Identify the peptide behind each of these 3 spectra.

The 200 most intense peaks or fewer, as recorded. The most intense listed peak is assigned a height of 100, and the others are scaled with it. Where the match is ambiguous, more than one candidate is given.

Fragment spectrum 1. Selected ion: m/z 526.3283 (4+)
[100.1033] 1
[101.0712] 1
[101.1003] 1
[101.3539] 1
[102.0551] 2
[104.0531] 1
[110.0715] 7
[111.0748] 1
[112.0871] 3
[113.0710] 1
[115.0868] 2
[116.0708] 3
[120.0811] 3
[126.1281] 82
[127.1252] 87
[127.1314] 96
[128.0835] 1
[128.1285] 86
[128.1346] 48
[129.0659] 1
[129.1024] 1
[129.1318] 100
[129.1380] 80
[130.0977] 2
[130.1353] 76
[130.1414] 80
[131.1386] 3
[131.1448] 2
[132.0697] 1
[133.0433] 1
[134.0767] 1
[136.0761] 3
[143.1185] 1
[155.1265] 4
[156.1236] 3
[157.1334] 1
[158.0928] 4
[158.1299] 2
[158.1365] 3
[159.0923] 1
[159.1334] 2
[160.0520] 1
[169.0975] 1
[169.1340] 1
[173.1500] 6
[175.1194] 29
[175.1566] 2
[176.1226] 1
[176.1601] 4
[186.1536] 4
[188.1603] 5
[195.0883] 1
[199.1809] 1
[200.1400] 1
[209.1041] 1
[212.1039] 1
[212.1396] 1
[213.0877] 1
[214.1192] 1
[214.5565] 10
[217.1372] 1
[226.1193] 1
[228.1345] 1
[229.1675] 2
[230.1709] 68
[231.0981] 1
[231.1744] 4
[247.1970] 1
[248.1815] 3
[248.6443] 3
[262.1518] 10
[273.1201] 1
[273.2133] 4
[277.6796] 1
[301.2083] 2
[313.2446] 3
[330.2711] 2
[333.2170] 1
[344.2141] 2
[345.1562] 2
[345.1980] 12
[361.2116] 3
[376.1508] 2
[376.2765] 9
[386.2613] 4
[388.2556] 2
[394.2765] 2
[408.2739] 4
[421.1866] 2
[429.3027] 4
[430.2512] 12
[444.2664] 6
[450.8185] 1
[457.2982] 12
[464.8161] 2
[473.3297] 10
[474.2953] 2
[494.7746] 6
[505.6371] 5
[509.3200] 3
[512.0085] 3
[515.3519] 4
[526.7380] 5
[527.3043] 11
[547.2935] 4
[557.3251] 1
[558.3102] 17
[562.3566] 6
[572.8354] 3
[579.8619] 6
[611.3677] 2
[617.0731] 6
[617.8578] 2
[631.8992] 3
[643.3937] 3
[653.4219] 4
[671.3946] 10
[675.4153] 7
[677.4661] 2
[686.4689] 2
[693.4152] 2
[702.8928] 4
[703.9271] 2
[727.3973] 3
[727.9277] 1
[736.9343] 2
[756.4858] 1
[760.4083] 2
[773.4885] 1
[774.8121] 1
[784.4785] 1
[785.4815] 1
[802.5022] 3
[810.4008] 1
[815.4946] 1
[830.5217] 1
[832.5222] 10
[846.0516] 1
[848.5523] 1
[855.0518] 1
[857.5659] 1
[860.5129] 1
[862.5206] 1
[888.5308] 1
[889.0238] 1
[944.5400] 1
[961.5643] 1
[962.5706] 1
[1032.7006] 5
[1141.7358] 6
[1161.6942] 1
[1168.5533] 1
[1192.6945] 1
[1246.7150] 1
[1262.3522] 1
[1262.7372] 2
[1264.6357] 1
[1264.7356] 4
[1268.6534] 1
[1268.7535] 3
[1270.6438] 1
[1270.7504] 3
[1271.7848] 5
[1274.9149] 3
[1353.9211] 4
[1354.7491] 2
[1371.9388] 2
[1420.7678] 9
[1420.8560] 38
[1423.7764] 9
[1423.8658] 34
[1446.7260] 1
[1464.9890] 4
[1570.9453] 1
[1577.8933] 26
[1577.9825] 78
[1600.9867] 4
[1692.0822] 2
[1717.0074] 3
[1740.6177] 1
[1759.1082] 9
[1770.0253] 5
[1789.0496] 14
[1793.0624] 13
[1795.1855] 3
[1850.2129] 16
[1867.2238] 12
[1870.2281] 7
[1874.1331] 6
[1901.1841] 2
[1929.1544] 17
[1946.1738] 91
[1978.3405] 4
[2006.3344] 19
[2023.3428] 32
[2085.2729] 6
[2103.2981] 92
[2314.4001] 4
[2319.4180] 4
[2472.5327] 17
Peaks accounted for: 102.0551 immonium E | 112.0871 immonium R-NH3 | 126.1281 reporter | 127.1252 reporter | 127.1314 reporter | 128.1285 reporter | 128.1346 reporter | 129.1318 reporter | 129.1380 reporter | 130.1353 reporter | 130.1414 reporter | 131.1386 reporter | 131.1448 reporter | 158.0928 y1-NH3 | 175.1194 y1 | 176.1226 y1+i | 230.1709 intact tag | 231.1744 intact tag+i | 345.1980 b1 | 444.2664 b2 | 515.3519 y2-NH3 | 558.3102 b3 | 643.3937 b11³⁺ | 671.3946 b4 | 756.4858 a5 | 784.4785 b5 | 785.4815 b5+i | 815.4946 y5-NH3 | 832.5222 y5 | 944.5400 y6-NH3 | 961.5643 y6 | 962.5706 y6+i | 1141.7358 b6
Top hit: (tmt)-DVNLLK(tmt)ENSVK(tmt)R
Est. probability: 0.90
Close rivals: -
Modifications: a TMT 6/10/11-plex tag on the N-terminus, a TMT 6/10/11-plex tag on K6 and a TMT 6/10/11-plex tag on K11; Precursor error: +0.6 ppm; Taxon: Homo sapiens; Observed mass: 2101.284 Da; Residues the ladder does not order: N8-K11

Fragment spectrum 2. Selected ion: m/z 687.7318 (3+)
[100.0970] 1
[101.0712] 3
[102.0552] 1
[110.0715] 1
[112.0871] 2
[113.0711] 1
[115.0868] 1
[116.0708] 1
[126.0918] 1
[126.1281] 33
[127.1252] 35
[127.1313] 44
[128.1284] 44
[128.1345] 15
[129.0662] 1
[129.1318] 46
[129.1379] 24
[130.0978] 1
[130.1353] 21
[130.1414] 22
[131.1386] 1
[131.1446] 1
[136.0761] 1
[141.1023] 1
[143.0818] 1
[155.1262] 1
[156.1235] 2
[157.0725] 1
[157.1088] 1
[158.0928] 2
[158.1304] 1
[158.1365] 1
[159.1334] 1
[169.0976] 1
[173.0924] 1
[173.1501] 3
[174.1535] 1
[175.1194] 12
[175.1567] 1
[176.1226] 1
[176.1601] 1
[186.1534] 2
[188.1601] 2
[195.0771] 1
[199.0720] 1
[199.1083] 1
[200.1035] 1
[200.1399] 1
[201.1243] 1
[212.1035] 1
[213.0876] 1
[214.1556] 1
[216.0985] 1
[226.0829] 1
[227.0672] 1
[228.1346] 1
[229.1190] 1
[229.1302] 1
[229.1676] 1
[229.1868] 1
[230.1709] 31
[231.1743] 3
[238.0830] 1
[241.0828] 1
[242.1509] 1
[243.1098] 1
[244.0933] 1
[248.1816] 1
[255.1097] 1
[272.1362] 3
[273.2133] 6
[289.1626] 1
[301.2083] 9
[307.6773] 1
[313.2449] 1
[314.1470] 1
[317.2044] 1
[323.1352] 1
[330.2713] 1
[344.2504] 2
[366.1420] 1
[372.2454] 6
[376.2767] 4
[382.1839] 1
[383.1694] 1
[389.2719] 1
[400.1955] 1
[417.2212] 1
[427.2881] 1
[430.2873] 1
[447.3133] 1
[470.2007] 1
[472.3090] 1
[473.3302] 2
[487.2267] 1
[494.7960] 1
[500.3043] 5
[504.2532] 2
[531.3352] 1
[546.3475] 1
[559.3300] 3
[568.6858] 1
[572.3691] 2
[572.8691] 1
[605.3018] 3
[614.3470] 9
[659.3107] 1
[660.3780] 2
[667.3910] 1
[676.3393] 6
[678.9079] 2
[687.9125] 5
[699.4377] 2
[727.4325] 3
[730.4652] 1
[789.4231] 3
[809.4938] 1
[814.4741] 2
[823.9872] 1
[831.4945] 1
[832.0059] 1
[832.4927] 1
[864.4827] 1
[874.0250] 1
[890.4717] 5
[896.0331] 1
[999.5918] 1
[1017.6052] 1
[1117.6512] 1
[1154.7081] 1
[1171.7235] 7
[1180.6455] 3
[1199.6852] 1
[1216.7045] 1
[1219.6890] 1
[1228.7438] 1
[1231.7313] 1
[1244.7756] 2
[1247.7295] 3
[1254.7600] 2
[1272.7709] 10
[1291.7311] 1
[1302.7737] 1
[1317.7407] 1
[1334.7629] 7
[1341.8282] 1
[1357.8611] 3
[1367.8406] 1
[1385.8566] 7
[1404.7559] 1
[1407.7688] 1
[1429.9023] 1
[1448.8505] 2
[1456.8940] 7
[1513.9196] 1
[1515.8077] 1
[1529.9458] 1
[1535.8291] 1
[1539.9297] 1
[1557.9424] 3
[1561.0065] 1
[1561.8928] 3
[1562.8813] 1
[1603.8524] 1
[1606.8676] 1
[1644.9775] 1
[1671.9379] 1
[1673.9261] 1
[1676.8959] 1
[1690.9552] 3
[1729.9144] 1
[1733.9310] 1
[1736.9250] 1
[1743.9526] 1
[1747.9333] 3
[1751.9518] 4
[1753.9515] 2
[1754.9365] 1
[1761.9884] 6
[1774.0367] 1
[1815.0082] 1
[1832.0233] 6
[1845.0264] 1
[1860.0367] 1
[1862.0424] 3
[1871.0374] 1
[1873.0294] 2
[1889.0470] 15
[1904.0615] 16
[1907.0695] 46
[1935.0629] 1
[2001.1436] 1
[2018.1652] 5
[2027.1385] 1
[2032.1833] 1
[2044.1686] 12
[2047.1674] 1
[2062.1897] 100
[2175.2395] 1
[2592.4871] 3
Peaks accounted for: 101.0712 immonium Q | 112.0871 immonium R-NH3 | 126.1281 reporter | 127.1252 reporter | 127.1313 reporter | 128.1284 reporter | 128.1345 reporter | 129.1318 reporter | 129.1379 reporter | 130.1353 reporter | 130.1414 reporter | 131.1386 reporter | 131.1446 reporter | 157.1088 y1-H2O | 158.0928 y1-NH3 | 175.1194 y1 | 176.1226 y1+i | 230.1709 intact tag | 231.1743 intact tag+i | 272.1362 y2-NH3 | 273.2133 a1 | 289.1626 y2 | 301.2083 b1 | 314.1470 int(AQN) | 344.2504 a2 | 372.2454 b2 | 400.1955 y3-NH3 | 417.2212 y3 | 472.3090 a3 | 487.2267 y4-NH3 | 500.3043 b3 | 504.2532 y4 | 546.3475 int(SK(tmt)T) | 605.3018 y5 | 614.3470 b4 | 659.3107 y6-NH3 | 676.3393 y6 | 699.4377 a5 | 727.4325 b5 | 789.4231 y7 | 890.4717 y8 | 1171.7235 b7 | 1244.7756 a8 | 1247.7295 y9 | 1254.7600 b8-H2O | 1272.7709 b8 | 1317.7407 y10-NH3 | 1334.7629 y10 | 1357.8611 a9 | 1367.8406 b9-H2O | 1385.8566 b9 | 1456.8940 b10 | 1529.9458 a11 | 1539.9297 b11-H2O | 1557.9424 b11 | 1561.8928 y12 | 1644.9775 b12 | 1671.9379 y13-H2O | 1743.9526 y14-NH3
Top hit: (tmt)-AAQNISK(tmt)TIATSQNR
Est. probability: 0.99
Close rivals: -
Modifications: a TMT 6/10/11-plex tag on the N-terminus and a TMT 6/10/11-plex tag on K7; Precursor error: -0.4 ppm; Taxon: Homo sapiens; Observed mass: 2060.174 Da; Residues the ladder does not order: none

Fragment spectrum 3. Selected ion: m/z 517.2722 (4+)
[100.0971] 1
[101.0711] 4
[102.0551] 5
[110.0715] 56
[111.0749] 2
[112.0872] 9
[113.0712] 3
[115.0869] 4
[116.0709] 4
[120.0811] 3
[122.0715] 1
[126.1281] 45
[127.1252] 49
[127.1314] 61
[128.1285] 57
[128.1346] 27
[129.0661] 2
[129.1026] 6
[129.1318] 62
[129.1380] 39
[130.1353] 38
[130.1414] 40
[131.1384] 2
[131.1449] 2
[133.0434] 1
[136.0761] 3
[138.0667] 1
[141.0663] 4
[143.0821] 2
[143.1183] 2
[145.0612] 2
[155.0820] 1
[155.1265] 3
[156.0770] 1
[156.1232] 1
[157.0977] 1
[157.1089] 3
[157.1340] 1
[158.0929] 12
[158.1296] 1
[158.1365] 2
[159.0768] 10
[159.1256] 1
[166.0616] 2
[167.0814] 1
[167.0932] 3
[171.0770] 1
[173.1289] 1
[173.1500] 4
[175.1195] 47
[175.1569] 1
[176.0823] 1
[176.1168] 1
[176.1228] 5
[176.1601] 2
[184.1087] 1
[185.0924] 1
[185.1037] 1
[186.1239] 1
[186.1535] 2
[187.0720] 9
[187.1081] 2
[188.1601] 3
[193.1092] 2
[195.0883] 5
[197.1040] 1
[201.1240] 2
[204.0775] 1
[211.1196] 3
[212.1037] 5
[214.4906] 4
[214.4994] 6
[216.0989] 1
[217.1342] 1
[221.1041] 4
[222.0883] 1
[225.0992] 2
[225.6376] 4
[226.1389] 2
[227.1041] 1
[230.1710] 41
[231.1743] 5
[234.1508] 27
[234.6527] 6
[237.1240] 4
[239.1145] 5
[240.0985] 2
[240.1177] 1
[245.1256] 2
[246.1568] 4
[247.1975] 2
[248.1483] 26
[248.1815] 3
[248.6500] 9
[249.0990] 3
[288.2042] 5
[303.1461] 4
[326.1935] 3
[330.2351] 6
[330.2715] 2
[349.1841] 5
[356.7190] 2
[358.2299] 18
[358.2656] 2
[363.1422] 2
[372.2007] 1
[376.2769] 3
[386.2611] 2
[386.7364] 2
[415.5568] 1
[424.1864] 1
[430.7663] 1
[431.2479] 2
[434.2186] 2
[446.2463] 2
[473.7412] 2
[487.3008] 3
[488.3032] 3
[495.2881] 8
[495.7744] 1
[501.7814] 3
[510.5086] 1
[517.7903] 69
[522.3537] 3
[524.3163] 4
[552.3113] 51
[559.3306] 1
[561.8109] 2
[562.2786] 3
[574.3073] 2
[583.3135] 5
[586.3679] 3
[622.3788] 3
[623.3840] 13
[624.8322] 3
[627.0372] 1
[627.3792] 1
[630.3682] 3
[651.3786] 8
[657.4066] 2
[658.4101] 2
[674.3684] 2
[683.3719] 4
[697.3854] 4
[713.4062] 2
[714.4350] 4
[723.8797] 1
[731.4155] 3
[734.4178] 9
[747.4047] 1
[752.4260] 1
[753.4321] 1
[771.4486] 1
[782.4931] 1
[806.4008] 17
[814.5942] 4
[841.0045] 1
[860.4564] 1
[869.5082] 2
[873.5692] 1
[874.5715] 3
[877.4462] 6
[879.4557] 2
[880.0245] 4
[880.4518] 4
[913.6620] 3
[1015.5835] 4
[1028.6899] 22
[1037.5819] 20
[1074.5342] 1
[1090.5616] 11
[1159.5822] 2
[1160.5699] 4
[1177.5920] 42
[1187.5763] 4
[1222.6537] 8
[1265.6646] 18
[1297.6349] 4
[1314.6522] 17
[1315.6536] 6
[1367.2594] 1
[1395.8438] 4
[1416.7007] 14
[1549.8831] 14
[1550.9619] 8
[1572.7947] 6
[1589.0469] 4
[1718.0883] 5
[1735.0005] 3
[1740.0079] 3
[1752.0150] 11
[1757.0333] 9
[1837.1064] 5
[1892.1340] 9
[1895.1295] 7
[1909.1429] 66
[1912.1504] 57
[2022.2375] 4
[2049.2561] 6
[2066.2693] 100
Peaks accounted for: 101.0711 immonium Q | 110.0715 immonium H | 111.0749 immonium H+i | 112.0872 immonium R-NH3 | 120.0811 immonium F | 126.1281 reporter | 127.1252 reporter | 127.1314 reporter | 128.1285 reporter | 128.1346 reporter | 129.1318 reporter | 129.1380 reporter | 130.1353 reporter | 130.1414 reporter | 131.1384 reporter | 131.1449 reporter | 133.0434 immonium C(cam) | 157.1089 y1-H2O | 158.0929 y1-NH3 | 175.1195 y1 | 216.0989 int(SGA) | 230.1710 intact tag | 231.1743 intact tag+i | 248.1483 b2²⁺ | 248.6500 b2²⁺+i | 326.1935 b4²⁺ | 330.2351 a1 | 358.2299 b1 | 372.2007 int(SGAR) | 434.2186 y3 | 495.2881 b2 | 524.3163 a3 | 552.3113 b3 | 562.2786 y4 | 623.3840 a4 | 651.3786 b4 | 734.4178 b5-H2O | 752.4260 b5 | 806.4008 y6 | 1090.5616 y9 | 1159.5822 y10-H2O | 1160.5699 y10-NH3 | 1177.5920 y10 | 1297.6349 y11-NH3 | 1314.6522 y11 | 1315.6536 y11+i
Top hit: (tmt)-QHGVTHSGARPFQC(cam)VR
Est. probability: 0.99
Close rivals: -
Modifications: a TMT 6/10/11-plex tag on the N-terminus and carbamidomethylation on C14; Precursor error: +0.3 ppm; Taxon: Homo sapiens; Observed mass: 2065.060 Da; Residues the ladder does not order: G8-R10, P11-F12, C14-V15

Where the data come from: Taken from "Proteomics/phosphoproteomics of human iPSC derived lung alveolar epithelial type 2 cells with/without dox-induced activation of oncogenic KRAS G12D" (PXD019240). The sample under study is from Homo sapiens. Human iPSC-derived alveolar epithelial type 2 cells (iAEC2s) engineered with a doxycycline-inducible oncogenic KRAS G12D cassette were used to model the earliest events of lung adenocarcinoma initiation. Dox-exposed and vehicle-exposed cells were compared by TMT-labelled deep proteomics and phosphoproteomics; all eight samples were pooled in one TMT set, so every run holds both conditions. Enzyme: trypsin. Acquired on Q Exactive HF-X. Fragments with a clear isotope pattern were recalculated as singly charged ions.